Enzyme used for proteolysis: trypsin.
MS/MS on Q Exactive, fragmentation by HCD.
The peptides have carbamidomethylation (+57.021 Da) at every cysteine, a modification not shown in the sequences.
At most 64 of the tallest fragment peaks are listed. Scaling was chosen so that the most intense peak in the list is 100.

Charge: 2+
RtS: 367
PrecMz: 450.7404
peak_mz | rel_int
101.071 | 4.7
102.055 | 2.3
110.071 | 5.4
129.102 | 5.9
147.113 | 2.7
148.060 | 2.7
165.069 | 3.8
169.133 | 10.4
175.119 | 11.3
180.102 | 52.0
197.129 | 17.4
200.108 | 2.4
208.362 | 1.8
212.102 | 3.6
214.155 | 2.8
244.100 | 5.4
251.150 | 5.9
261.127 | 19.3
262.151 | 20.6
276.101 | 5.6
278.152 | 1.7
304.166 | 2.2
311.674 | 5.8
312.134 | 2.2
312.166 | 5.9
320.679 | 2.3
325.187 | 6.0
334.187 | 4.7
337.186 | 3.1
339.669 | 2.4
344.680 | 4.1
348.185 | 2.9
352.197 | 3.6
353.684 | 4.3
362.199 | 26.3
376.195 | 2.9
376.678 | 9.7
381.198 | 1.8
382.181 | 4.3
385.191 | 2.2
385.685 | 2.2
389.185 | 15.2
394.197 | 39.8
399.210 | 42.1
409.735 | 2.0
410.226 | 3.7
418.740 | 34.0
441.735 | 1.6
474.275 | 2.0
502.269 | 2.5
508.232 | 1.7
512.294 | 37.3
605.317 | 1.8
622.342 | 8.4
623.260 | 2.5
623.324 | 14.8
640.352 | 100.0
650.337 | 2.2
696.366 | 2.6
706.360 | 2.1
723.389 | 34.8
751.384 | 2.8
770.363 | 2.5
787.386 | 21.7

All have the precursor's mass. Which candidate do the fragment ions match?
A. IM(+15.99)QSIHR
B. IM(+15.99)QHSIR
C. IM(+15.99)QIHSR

The peptide is IM(+15.99)QIHSR (C).

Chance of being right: 99%
Fragment ions:
ion	m/z
y1	175.119
y2	262.151
y3	399.210
y4	512.294
y5	640.352
y5++	320.679
y6	787.386
y6++	394.197
b2	261.127
b3	389.185
b4	502.269
y3-H2O	381.198
y3-NH3	382.181
y5-H2O	622.342
y5-NH3	623.324
y5-H2O++	311.674
y5-NH3++	312.166
y6-CH4SO	723.389
y6-NH3	770.363
y6-CH4SO++	362.199
y6-H2O++	385.191
y6-NH3++	385.685
b2-CH4SO	197.129
b3-CH4SO	325.187
a4	474.275
prec-CH4SO++	418.740
prec-H2O++	441.735
internal IH	251.150
internal M(+15.99)Q	276.101
imm(Q)	101.071
imm(H)	110.071